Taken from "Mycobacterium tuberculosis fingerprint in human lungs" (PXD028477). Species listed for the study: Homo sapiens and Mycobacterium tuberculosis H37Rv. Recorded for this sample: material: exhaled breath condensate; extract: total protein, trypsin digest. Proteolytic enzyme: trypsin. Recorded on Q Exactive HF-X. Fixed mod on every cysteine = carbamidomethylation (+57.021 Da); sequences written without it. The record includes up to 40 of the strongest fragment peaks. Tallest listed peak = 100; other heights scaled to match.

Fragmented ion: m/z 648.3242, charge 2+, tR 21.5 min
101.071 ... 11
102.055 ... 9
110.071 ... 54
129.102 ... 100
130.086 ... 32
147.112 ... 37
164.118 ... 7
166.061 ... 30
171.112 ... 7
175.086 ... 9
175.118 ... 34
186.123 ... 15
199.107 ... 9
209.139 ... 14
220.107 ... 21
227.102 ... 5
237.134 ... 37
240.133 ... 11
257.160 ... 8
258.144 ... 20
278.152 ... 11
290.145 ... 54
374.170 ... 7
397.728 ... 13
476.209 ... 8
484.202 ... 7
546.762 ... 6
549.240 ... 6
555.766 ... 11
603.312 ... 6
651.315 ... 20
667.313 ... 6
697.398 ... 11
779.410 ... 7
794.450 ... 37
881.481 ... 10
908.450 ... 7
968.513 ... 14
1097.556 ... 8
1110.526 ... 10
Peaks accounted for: 147.112 -> y1; 278.152 -> y2; 651.315 -> y5; 779.410 -> y6; 908.450 -> y7; 1110.526 -> y8; 555.766 -> y8^2; 186.123 -> b2; 129.102 -> y1-H2O; 130.086 -> y1-NH3; 546.762 -> y8-H2O^2; 374.170 -> internal PFE; 102.055 -> immonium E
Sequence: GKW[+15.9949]EKPFEMK
Conf.: good, 90%
Elemental formula: C60H90N14O16S; Theoretical neutral mass: 1294.6380 Da; Precursor mass error: -3.2 ppm; Matched intensity: 37%; Cleavages seen: 6 of 9; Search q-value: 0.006; From protein: Alpha-1-antiproteinase (SERPINA1, P34955); Organism: Bos taurus; Neutral mass: 1294.634 Da